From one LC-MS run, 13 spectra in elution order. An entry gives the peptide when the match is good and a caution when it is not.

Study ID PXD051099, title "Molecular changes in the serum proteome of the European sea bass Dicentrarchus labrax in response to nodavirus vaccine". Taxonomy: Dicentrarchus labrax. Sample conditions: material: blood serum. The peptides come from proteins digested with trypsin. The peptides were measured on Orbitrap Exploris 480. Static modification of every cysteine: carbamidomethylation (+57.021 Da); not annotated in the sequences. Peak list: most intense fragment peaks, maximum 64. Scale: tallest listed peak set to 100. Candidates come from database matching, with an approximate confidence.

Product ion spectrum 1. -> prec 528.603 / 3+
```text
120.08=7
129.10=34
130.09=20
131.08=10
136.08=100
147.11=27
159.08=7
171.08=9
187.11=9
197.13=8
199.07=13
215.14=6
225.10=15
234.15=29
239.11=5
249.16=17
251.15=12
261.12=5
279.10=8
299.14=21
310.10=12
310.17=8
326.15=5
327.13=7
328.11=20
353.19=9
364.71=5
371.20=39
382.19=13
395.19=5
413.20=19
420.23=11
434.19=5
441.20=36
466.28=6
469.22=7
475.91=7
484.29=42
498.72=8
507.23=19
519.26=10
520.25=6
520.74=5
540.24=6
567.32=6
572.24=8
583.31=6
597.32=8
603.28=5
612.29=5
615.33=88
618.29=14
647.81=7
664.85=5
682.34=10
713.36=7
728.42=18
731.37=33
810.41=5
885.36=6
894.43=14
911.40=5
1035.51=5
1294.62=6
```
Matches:
1. ASPYVEEYKEQLK | medium, 65%
2. anything else | very low, 35%
Fragment matches: 147.11 -> y1 | 583.31 -> y9^2+ | 664.85 -> y10^2+ | 713.36 -> y11^2+ | 475.91 -> y11^3+ | 159.08 -> b2 | 129.10 -> y1-H2O | 130.09 -> y1-NH3 | 131.08 -> a2 | 136.08 -> imm Y

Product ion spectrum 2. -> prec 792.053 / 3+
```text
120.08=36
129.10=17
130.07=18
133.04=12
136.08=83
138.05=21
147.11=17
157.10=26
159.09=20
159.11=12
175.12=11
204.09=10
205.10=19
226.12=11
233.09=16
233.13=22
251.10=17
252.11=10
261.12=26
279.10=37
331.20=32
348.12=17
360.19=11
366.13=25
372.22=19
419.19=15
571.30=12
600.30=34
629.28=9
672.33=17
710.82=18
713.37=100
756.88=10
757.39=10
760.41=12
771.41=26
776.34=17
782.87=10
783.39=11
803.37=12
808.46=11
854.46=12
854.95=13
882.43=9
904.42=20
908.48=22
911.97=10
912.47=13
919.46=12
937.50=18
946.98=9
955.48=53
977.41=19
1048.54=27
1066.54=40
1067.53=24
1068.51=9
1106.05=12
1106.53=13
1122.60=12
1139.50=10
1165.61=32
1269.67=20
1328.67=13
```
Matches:
1. YN(+0.98)SVSDSTHLFTLHSISHATR | high, 99%
PTMs: deamidation on N2; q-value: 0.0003; Protein's organism: Dicentrarchus labrax; Order not fixed by the main ion series: S7-T8, H9-L10, T12-L13, S15-I16, S17-T20
Fragment matches: 175.12 -> y1 | 571.30 -> y5 | 771.41 -> y7 | 908.48 -> y8 | 1122.60 -> y10 | 1269.67 -> y11 | 760.41 -> y13^2+ | 854.46 -> y15^2+ | 911.97 -> y16^2+ | 955.48 -> y17^2+ | 1048.54 -> y19^2+ | 1106.05 -> y20^2+ | 279.10 -> b2 | 366.13 -> b3 | 946.98 -> y17-NH3^2+ | 348.12 -> b3-H2O | 251.10 -> a2 | 120.08 -> imm F | 136.08 -> imm Y | 912.47 -> y16^2+ M+1

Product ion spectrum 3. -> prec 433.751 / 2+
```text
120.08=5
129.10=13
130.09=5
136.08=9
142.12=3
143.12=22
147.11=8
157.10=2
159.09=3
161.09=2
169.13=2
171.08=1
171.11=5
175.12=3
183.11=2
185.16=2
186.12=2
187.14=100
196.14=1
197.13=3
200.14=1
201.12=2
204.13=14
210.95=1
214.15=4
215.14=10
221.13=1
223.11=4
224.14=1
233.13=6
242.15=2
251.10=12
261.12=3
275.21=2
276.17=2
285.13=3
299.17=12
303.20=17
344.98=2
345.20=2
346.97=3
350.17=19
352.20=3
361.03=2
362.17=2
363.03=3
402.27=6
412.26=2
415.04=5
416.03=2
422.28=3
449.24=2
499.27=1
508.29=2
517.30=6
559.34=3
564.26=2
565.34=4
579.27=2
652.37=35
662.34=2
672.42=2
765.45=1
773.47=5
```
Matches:
1. TISYVVGK | high, 99%
PTMs: none; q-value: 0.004; Order not fixed by the main ion series: none
Fragment matches: 147.11 -> y1 | 204.13 -> y2 | 303.20 -> y3 | 402.27 -> y4 | 565.34 -> y5 | 652.37 -> y6 | 765.45 -> y7 | 215.14 -> b2 | 129.10 -> y1-H2O | 130.09 -> y1-NH3 | 186.12 -> y2-H2O | 197.13 -> b2-H2O | 187.14 -> a2 | 157.10 -> int(VG) | 183.11 -> int(IS-H2O) | 201.12 -> int(IS) | 223.11 -> int(SY-CO) | 251.10 -> int(SY) | 350.17 -> int(SYV) | 449.24 -> int(SYVV) | 136.08 -> imm Y

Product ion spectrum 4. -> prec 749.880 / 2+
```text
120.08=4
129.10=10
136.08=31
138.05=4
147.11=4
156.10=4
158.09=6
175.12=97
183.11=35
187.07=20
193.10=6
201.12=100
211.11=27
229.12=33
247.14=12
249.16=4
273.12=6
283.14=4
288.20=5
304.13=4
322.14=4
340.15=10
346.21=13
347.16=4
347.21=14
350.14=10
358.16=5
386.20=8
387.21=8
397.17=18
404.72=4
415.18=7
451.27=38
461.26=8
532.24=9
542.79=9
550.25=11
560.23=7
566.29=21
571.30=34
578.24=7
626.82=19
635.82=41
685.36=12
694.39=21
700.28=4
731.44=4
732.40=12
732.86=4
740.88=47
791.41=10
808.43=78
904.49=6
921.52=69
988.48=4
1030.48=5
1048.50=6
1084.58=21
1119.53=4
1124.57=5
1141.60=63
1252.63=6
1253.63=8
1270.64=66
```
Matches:
1. EVEGYINKDYLR | high, 99%
PTMs: none; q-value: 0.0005; Protein's organism: Dicentrarchus labrax; Order not fixed by the main ion series: none
Fragment matches: 175.12 -> y1 | 288.20 -> y2 | 451.27 -> y3 | 566.29 -> y4 | 694.39 -> y5 | 808.43 -> y6 | 404.72 -> y6^2+ | 921.52 -> y7 | 461.26 -> y7^2+ | 1084.58 -> y8 | 542.79 -> y8^2+ | 1141.60 -> y9 | 571.30 -> y9^2+ | 1270.64 -> y10 | 635.82 -> y10^2+ | 685.36 -> y11^2+ | 229.12 -> b2 | 358.16 -> b3 | 415.18 -> b4 | 578.24 -> b5 | 1048.50 -> b9 | 158.09 -> y1-NH3 | 791.41 -> y6-NH3 | 904.49 -> y7-NH3 | 1124.57 -> y9-NH3 | 1252.63 -> y10-H2O | 1253.63 -> y10-NH3 | 626.82 -> y10-H2O^2+ | 211.11 -> b2-H2O | 340.15 -> b3-H2O | 397.17 -> b4-H2O | 560.23 -> b5-H2O | 1030.48 -> b9-H2O | 201.12 -> a2 | 550.25 -> a5 | 740.88 -> parent-H2O^2+ | 187.07 -> int(EG) | 350.14 -> int(EGY) | 136.08 -> imm Y

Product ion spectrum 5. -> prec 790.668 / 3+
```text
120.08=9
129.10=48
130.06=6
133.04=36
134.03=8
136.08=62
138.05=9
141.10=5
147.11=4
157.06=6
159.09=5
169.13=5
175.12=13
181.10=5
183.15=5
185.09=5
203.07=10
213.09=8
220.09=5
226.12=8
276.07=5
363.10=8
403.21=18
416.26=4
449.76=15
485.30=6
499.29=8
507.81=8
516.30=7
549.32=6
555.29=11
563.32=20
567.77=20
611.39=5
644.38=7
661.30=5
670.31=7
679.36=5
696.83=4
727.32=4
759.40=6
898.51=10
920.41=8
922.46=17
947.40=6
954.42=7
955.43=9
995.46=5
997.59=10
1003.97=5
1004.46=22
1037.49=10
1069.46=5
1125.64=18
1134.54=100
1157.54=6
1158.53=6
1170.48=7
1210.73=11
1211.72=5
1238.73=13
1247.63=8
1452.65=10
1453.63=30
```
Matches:
1. SDCPAGSNKPWTDCN(+0.98)YLPMR | high, 99%
PTMs: deamidation on N15; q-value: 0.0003; Protein's organism: Dicentrarchus labrax; Order not fixed by the main ion series: S1-D2, P4-A5, G6-K9, P10-W11, C14-N15, P18-M19
Fragment matches: 175.12 -> y1 | 403.21 -> y3 | 516.30 -> y4 | 679.36 -> y5 | 954.42 -> y7 | 1069.46 -> y8 | 1170.48 -> y9 | 1453.63 -> y11 | 727.32 -> y11^2+ | 920.41 -> y15^2+ | 1004.46 -> y17^2+ | 203.07 -> b2 | 363.10 -> b3 | 947.40 -> y16-NH3^2+ | 995.46 -> y17-H2O^2+ | 226.12 -> int(PAG) | 555.29 -> int(PAGSNK) | 133.04 -> imm C(cam) | 136.08 -> imm Y | 159.09 -> imm W

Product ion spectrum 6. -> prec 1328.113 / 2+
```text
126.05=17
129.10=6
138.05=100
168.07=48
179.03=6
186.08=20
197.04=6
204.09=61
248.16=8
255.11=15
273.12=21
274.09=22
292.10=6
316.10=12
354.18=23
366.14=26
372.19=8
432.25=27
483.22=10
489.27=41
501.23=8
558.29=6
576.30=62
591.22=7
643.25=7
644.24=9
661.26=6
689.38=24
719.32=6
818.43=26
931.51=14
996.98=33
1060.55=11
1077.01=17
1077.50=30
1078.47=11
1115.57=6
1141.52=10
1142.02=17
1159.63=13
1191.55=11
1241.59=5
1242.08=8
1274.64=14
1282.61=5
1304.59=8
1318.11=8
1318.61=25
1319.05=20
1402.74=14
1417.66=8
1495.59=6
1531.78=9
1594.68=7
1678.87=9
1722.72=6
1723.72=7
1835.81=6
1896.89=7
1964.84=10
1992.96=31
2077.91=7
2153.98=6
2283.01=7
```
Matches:
1. GNTVECPGCFEKDVEIEISGPSTK picked at isotope +2 | high, 99%
PTMs: only the fixed ones; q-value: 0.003; Protein's organism: Dicentrarchus labrax; Order not fixed by the main ion series: G1-N2, P7-C9, P21-S22, T23-K24
Fragment matches: 248.16 -> y2 | 432.25 -> y4 | 489.27 -> y5 | 576.30 -> y6 | 689.38 -> y7 | 818.43 -> y8 | 931.51 -> y9 | 1060.55 -> y10 | 1159.63 -> y11 | 1274.64 -> y12 | 1402.74 -> y13 | 1531.78 -> y14 | 1678.87 -> y15 | 1992.96 -> y18 | 996.98 -> y18^2+ | 1077.01 -> y19^2+ | 1141.52 -> y20^2+ | 1241.59 -> y22^2+ | 273.12 -> b3 | 372.19 -> b4 | 501.23 -> b5 | 661.26 -> b6 | 1722.72 -> b15 | 1835.81 -> b16 | 1964.84 -> b17 | 2077.91 -> b18 | 129.10 -> y1-H2O | 558.29 -> y6-H2O | 255.11 -> b3-H2O | 354.18 -> b4-H2O | 483.22 -> b5-H2O | 643.25 -> b6-H2O | 644.24 -> b6-NH3 | 1318.11 -> parent-H2O^2+ | 1318.61 -> parent-NH3^2+ | 591.22 -> int(PGCFE) | 719.32 -> int(PGCFEK) | 1142.02 -> y20^2+ M+1 | 1723.72 -> b15 M+1

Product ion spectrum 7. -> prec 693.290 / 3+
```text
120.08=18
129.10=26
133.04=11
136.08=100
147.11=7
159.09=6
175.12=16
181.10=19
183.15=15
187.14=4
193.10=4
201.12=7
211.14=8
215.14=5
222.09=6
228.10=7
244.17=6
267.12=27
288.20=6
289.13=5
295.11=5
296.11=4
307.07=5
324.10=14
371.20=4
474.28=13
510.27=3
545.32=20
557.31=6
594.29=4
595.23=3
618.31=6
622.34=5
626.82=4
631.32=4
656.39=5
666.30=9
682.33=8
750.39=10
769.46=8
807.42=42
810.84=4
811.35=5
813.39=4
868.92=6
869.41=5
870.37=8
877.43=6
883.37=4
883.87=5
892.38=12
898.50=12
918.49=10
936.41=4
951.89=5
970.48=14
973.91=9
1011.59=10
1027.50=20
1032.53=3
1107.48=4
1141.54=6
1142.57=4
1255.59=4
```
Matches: not identified

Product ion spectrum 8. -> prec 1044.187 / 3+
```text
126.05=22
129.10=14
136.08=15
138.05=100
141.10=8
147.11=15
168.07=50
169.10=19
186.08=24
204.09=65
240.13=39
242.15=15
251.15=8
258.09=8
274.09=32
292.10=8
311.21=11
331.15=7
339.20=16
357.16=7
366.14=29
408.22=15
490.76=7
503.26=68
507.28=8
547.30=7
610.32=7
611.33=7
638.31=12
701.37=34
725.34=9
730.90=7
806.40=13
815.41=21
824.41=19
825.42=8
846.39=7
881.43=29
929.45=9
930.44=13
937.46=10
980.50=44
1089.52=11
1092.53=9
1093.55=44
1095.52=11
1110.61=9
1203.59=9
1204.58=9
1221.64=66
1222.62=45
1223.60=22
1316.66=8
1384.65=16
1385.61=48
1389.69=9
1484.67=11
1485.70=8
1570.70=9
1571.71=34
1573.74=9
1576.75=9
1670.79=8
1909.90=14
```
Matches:
1. IHQQMSVGVLQPAAVSVYEYN(+0.98)NPTPCVK | fairly high, 90%
PTMs: deamidation on N21; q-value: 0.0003; Protein's organism: Dicentrarchus labrax; Order not fixed by the main ion series: I1-H2, Q3-M5, P12-A14, Y18-Y20, P23-T24, P25-V27
Fragment matches: 147.11 -> y1 | 503.26 -> y4 | 701.37 -> y6 | 815.41 -> y7 | 930.44 -> y8 | 1385.61 -> y11 | 1484.67 -> y12 | 1571.71 -> y13 | 1670.79 -> y14 | 1909.90 -> y17 | 251.15 -> b2 | 638.31 -> b5 | 725.34 -> b6 | 824.41 -> b7 | 881.43 -> b8 | 980.50 -> b9 | 490.76 -> b9^2+ | 547.30 -> b10^2+ | 1221.64 -> b11 | 611.33 -> b11^2+ | 730.90 -> b14^2+ | 129.10 -> y1-H2O | 806.40 -> b7-H2O | 141.10 -> int(PA-CO) | 169.10 -> int(PA) | 240.13 -> int(PAA) | 242.15 -> int(LQ) | 258.09 -> int(PC) | 339.20 -> int(LQP) | 357.16 -> int(PCV) | 136.08 -> imm Y

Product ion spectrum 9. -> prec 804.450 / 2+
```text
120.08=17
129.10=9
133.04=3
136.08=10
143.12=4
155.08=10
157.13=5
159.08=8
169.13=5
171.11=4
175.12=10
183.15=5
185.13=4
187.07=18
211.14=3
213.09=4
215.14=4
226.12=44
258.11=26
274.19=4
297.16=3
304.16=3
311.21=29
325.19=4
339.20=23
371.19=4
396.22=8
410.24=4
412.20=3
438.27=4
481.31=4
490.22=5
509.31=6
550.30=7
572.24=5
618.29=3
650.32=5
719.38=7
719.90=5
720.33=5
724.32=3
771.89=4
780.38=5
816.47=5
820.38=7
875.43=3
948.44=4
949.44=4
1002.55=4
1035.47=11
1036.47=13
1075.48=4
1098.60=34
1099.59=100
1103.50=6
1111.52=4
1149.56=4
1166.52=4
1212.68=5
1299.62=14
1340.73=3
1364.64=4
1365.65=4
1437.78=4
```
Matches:
1. VAPGAIPWQVSVQ(+0.98)VR | low, 55%
2. VAPGAIPWQ(+0.98)VSVQVR | low, 40%
Fragment matches (best match): 175.12 -> y1 | 274.19 -> y2 | 816.47 -> y7 | 1002.55 -> y8 | 1099.59 -> y9 | 550.30 -> y9^2+ | 1212.68 -> y10 | 1340.73 -> y12 | 1437.78 -> y13 | 171.11 -> b2 | 325.19 -> b4 | 396.22 -> b5 | 509.31 -> b6 | 143.12 -> a2 | 481.31 -> a6 | 226.12 -> int(APG) | 297.16 -> int(APGA) | 339.20 -> int(PGAI) | 412.20 -> int(PWQ)

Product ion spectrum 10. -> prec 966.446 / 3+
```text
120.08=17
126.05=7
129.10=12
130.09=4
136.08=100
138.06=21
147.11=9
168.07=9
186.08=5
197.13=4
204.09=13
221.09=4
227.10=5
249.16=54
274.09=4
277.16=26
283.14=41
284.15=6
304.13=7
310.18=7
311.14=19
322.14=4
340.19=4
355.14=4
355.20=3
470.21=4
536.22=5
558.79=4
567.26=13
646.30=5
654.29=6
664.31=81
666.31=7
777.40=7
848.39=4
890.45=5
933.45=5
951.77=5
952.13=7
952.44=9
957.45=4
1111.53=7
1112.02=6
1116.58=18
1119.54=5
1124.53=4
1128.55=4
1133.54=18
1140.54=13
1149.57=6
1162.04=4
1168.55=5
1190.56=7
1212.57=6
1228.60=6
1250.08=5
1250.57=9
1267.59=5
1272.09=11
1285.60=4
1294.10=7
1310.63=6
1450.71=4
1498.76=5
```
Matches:
1. YFYGTPVITTEHPGGVPEFISPCYK and a potassium ion in place of a proton (+37.956 Da), position not fixed by the fragments | low, 40%
2. anything else | low, 60%
Fragment matches: 147.11 -> y1 | 310.18 -> y2 | 470.21 -> y3 | 567.26 -> y4 | 654.29 -> y5 | 1140.54 -> y9 | 1450.71 -> y13 | 1133.54 -> y20^2+ | 1212.57 -> y22^2+ | 1294.10 -> y23^2+ | 311.14 -> b2 | 129.10 -> y1-H2O | 130.09 -> y1-NH3 | 1124.53 -> y20-H2O^2+ | 283.14 -> a2 | 304.13 -> int(YGT-H2O) | 322.14 -> int(YGT) | 355.20 -> int(GTPV) | 120.08 -> imm F | 136.08 -> imm Y

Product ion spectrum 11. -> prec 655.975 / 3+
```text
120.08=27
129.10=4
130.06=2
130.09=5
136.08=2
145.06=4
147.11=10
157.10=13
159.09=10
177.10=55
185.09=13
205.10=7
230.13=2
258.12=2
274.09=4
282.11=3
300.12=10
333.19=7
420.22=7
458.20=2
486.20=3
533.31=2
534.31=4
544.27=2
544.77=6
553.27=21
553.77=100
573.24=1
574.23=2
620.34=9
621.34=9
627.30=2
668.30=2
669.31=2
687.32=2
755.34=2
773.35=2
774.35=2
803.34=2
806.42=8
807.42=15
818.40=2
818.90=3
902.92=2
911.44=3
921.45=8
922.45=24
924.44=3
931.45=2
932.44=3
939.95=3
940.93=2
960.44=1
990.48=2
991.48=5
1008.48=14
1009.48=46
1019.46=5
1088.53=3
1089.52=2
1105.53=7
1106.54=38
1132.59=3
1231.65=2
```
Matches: no reliable match

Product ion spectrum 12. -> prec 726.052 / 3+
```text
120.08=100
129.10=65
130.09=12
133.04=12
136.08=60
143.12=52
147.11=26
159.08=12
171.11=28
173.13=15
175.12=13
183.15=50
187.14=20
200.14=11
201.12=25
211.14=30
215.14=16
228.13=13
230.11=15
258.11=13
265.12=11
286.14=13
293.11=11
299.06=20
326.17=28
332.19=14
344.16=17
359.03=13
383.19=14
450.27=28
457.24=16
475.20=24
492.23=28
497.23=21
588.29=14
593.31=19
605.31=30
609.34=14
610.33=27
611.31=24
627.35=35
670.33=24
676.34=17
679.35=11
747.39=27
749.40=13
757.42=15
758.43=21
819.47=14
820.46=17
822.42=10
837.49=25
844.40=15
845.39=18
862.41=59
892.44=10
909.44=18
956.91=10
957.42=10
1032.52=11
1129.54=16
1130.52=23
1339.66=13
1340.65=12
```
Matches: no reliable match

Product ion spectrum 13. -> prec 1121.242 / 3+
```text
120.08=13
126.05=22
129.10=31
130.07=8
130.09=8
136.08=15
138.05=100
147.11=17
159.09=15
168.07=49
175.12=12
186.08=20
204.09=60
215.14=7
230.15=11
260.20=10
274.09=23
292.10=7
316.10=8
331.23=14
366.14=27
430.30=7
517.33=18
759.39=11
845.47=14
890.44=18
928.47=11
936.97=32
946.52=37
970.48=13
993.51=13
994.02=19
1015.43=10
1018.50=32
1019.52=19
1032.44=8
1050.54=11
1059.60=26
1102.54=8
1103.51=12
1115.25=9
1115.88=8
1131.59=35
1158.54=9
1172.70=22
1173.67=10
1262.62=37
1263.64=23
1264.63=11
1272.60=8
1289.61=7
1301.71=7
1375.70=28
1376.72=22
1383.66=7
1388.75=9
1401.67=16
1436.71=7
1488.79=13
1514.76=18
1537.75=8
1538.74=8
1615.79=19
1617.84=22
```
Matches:
1. ISQLNREESNTELTKEILMLQMEVENLR picked at isotope +1 | high, 99%
PTMs: none; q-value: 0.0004; Protein's organism: Dicentrarchus labrax; Order not fixed by the main ion series: I1-E8, S9-T11, E23-L27
Fragment matches: 175.12 -> y1 | 759.39 -> y6 | 890.44 -> y7 | 1018.50 -> y8 | 1131.59 -> y9 | 1262.62 -> y10 | 1375.70 -> y11 | 1488.79 -> y12 | 1617.84 -> y13 | 970.48 -> b8 | 1272.60 -> b11 | 1401.67 -> b12 | 1514.76 -> b13 | 1615.79 -> b14 | 936.97 -> b16^2+ | 993.51 -> b17^2+ | 1383.66 -> b12-H2O | 928.47 -> b16-NH3^2+ | 1115.25 -> parent-NH3^3+